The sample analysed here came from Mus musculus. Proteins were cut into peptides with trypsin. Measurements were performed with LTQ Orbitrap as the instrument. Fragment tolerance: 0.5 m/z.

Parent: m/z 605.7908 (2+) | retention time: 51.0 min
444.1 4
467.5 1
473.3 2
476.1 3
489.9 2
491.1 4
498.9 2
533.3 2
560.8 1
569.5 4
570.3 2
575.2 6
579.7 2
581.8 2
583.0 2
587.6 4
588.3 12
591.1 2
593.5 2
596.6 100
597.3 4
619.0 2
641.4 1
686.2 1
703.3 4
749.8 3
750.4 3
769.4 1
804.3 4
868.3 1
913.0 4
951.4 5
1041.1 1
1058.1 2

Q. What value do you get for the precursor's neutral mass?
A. Taking the proton mass 1.00728 off the m/z and then multiplying by 2 gives 1209.567 Da.

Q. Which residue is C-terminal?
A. K, that is, lysine.

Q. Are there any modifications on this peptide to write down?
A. Yes, report a heavy SILAC label on K9.

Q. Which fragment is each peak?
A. 444.1 -> y3, 575.2 -> y4, 703.3 -> y5, 804.3 -> y6, 951.4 -> y7, 476.1 -> y7 2+, 491.1 -> b4-NH3, 596.6 -> precursor-H2O 2+

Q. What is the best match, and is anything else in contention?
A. QMFTQMYQK[Label:13C(6)] (confidence 99%)